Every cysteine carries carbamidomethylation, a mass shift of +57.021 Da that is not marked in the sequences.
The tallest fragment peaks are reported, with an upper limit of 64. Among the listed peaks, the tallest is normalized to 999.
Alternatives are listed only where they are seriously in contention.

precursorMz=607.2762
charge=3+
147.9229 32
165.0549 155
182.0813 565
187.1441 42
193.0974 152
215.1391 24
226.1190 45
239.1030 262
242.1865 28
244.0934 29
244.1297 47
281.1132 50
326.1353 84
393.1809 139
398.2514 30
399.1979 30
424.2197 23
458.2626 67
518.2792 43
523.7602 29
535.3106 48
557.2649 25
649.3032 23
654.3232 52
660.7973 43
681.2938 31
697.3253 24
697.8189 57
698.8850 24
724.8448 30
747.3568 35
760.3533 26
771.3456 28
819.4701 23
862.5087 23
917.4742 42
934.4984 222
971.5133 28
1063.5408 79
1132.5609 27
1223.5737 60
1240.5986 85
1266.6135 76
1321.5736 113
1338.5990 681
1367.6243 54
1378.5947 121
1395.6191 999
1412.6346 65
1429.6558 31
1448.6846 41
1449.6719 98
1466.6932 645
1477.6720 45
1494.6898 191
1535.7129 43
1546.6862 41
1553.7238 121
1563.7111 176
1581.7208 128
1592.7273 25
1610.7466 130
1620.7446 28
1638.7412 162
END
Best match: RLGAHQRDECDGVSGY
Probability correct: 99%
Could also be: n/a
Chemical formula: C73H114N26O27S | Bonds covered: 11 of 15 | Protein's organism: Caenorhabditis elegans
Annotated peaks: 182.0813 = y1, 239.1030 = y2, 326.1353 = y3, 398.2514 = b4, 535.3106 = b5, 819.4701 = b7, 934.4984 = b8, 1063.5408 = b9, 1223.5737 = b10, 1338.5990 = b11, 1395.6191 = b12, 1494.6898 = b13, 1581.7208 = b14, 1638.7412 = b15, 518.2792 = b5-NH3, 917.4742 = b8-NH3, 523.7602 = b9-NH3 2+, 1321.5736 = b11-NH3, 660.7973 = b11-H2O 2+, 1378.5947 = b12-NH3, 1477.6720 = b13-NH3, 1563.7111 = b14-H2O, 1620.7446 = b15-H2O, 1367.6243 = a12, 1466.6932 = a13, 1553.7238 = a14, 1610.7466 = a15, 226.1190 = int. GVS-H2O, 244.1297 = int. GVS

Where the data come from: The biological material was derived from Caenorhabditis elegans. Sample details: strain: syp-4::ha(ie29); gfp::cosa-1(meIs8); genotype: HA-tagged SYP-4, GFP-tagged COSA-1; material: meiotic nuclei from germline; time: young adult (48 hours after L1); medium: peptone-enriched nematode growth medium with E. coli OP50; treatment: bait: anti-HA antibody (SYP-4::HA); extract: anti-HA immunoprecipitation, in-gel digestion. The sample was digested using chymotrypsin.